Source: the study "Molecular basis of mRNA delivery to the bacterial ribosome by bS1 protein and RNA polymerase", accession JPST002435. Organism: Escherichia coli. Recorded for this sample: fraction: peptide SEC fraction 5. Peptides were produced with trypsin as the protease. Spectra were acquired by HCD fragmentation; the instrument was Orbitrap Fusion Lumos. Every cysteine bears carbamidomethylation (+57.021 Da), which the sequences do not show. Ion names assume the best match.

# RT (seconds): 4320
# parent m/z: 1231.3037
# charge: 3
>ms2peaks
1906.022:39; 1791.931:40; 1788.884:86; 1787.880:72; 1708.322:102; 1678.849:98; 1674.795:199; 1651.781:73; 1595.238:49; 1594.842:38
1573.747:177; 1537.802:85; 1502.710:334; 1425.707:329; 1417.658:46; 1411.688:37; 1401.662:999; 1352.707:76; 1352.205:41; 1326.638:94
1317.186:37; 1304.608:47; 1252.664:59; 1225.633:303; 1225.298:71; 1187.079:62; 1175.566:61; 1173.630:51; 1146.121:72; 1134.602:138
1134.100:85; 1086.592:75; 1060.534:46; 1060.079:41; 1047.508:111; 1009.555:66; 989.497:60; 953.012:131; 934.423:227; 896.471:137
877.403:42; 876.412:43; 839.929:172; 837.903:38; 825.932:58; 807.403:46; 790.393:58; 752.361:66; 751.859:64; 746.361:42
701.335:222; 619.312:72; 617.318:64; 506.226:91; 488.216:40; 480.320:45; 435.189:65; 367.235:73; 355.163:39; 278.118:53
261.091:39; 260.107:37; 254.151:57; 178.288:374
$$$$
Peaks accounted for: {"617.32": "y5", "746.36": "y6", "877.40": "y7", "934.42": "y8", "1047.51": "y9", "1175.57": "y10", "1304.61": "y11", "1401.66": "y12", "701.34": "y12²⁺", "1502.71": "y13", "751.86": "y13²⁺", "1573.75": "y14", "1674.80": "y15", "837.90": "y15²⁺", "1787.88": "y16", "1134.10": "y21²⁺", "1352.21": "y25²⁺", "435.19": "b3", "506.23": "b4", "619.31": "b5", "876.41": "b7", "989.50": "b8", "1060.53": "b9", "1326.64": "b11", "1425.71": "b12", "790.39": "b14²⁺", "1678.85": "b15", "839.93": "b15²⁺", "1791.93": "b16", "896.47": "b16²⁺", "953.01": "b17²⁺", "1009.56": "b18²⁺", "1060.08": "b19²⁺", "1146.12": "b21²⁺", "488.22": "b4-H2O", "1086.59": "b20-H2O²⁺", "1225.30": "precursor-H2O³⁺", "1225.63": "precursor-NH3³⁺", "254.15": "internal-VPG", "261.09": "internal-ME", "355.16": "internal-PEQ", "367.24": "internal-PGVL", "480.32": "internal-PGVLL", "752.36": "y13²⁺+i", "1134.60": "y21²⁺+i", "1352.71": "y25²⁺+i", "1788.88": "y16+i"}
Interpretation: E(me)YQAIEQLAEHVPGVLLLTATPEQLGMESHFAR
Probability: 0.85
Not ruled out: none of these [0.15]
Mods: methylation on E1
Chemical formula: C165H259N43O51S
Monoisotopic mass: 3690.8716 Da
Precursor error: +4.8 ppm
Bond coverage: 23 of 32
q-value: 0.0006
Organism: Escherichia coli
Neutral mass: 3690.889 Da
Residues whose order the peaks leave open: E1-Q3, E6-Q7, E10-H11, P13-G14, S29-R33